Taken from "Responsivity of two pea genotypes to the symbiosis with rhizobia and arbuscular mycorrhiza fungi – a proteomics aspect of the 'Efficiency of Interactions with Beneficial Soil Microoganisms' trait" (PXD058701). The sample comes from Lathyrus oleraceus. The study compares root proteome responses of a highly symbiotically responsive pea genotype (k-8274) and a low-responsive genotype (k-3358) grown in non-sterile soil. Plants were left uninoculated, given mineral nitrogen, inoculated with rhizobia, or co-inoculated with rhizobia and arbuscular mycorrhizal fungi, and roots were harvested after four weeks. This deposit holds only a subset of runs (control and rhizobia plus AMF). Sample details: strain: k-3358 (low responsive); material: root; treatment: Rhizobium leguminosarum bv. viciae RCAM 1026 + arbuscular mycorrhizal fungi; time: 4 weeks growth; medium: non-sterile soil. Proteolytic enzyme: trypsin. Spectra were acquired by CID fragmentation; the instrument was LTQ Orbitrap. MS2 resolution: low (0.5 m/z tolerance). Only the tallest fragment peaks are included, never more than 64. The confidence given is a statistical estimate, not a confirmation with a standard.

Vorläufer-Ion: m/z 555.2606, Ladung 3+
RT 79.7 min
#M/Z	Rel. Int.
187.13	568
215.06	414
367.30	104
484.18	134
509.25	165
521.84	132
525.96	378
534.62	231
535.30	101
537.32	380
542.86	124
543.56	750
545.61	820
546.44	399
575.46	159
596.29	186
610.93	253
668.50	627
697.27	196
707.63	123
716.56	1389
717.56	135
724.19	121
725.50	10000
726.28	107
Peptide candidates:
#1 TLNDAVHSETSGNYR, 99%
Formula: C68H106N22O27
Monoisotopic mass: 1662.7598 Da
Share of listed intensity explained: 75%
Bonds covered: 4 of 14
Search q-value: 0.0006
Protein: Annexin (KIW84_010728, A0A9D5BE94)
Position in protein: 290-304
Species: Pisum sativum
Peak identities: y11 2+ (610.93); y12 2+ (668.50); y13 2+ (725.50); b2 (215.06); b10 2+ (534.62); y13-H2O 2+ (716.56); a2 (187.13)